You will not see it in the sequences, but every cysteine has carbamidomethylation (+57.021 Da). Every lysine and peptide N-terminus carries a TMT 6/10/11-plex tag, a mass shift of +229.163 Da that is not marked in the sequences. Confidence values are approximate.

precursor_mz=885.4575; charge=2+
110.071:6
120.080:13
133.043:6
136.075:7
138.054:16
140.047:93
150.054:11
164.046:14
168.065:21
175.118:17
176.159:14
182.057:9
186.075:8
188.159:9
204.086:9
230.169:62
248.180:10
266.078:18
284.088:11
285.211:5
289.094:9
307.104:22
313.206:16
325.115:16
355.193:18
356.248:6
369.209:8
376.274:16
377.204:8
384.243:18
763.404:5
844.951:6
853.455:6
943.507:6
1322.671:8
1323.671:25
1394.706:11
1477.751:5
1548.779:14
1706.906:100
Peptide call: M(+15.99)AP(+15.99)FEVAPFVSSAR, probability 35%
Neutral mass: 1768.900 Da
Annotated peaks: y1 at 175.118, y7 at 763.404, y12 at 1322.671, b1 at 377.204, b2-64 at 384.243, b7-64 at 943.507, precursor-64^2 at 853.455, immonium F at 120.080, tag ion at 230.169

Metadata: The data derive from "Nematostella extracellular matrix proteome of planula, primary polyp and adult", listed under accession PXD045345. Source organism: Nematostella vectensis. Experimental condition: material: decellularized mesoglea (extracellular matrix). Enzyme: trypsin. The data come from Q Exactive.